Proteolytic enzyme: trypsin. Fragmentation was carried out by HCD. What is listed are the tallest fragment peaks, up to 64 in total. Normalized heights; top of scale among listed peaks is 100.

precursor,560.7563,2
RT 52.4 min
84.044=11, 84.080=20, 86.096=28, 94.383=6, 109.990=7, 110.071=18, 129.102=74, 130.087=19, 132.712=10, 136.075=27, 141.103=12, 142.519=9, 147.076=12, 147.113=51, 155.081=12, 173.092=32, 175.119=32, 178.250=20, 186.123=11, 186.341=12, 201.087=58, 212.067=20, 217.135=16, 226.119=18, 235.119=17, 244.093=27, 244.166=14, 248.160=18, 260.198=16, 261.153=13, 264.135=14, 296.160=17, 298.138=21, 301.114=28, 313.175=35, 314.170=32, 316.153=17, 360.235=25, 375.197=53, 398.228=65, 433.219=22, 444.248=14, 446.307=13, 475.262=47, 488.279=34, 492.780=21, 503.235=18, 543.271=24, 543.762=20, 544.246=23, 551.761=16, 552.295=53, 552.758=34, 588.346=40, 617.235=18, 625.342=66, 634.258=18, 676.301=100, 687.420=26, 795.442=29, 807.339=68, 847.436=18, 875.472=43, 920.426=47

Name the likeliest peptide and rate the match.
AELMDQSGNR
Chance of being right: 99%

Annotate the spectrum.
676.301 (y6); 807.339 (y7); 201.087 (b2); 920.426 (y8); 314.170 (b3); 175.119 (y1); 173.092 (a2); 86.096 (imm(L/I)); 544.246 (y5-17); 433.219 (y4); 296.160 (b3-18); 84.044 (imm(E-18))

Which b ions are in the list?
b2 and b3.

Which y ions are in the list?
y1, y4, y6, y7 and y8.

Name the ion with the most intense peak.
What appears at m/z 676.301 is y6, namely the last 6 residues (DQSGNR), charge 1+.

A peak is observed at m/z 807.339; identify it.
The m/z 807.339 peak is y7, meaning the last 7 residues (MDQSGNR), charge 1+.